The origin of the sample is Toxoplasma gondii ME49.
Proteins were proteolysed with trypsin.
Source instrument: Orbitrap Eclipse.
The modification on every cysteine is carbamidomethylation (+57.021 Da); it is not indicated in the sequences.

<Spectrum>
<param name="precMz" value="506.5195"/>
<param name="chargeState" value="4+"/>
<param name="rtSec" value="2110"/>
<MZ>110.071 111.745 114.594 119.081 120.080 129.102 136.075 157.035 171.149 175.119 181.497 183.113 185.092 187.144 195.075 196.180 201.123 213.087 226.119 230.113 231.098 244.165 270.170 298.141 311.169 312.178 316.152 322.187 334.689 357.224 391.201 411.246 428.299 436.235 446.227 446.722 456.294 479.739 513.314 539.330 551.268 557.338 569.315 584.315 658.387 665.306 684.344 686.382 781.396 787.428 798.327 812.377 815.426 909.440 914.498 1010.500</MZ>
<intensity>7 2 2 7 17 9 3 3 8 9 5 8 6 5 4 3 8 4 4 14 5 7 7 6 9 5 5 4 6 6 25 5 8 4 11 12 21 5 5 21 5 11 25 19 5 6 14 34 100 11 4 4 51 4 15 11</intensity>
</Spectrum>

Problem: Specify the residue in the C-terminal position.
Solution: R (arginine).

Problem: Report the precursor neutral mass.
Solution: From (m/z − 1.00728) × 4 we get 2022.049 Da.

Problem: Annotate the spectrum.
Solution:
175.119,y1+ +R
312.178,y2+ +H
411.246,y3+ +V
569.315,y5+ +GT
684.344,y6+ +D
781.396,y7+ +P
391.201,y7++
1010.500,y9+ +TQ
357.224,b3+ +RVT
456.294,b4+ +V
557.338,b5+ +T
686.382,b6+ +E
815.426,b7+ +E
914.498,b8+ +V
446.227,y8-H2O++
446.722,y8-NH3++
120.080,b2-NH3++
539.330,b5-H2O+
270.170,b5-H2O++
334.689,b6-H2O++
428.299,a4+
658.387,a6+
787.428,a7+
183.113,internal VT-H2O
185.092,internal PD-CO
201.123,internal VT
213.087,internal PD
226.119,internal QP
230.113,internal TQ
231.098,internal TE
110.071,immonium H

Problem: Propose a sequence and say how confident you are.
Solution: RVTVTEEVVTQPDGTVHR
Confidence: 0.99
Lower-ranked matches: none close

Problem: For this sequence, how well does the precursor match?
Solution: The error is -0.3 ppm, given a calculated m/z of 506.5196.

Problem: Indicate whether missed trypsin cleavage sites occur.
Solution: missed=1; after R1.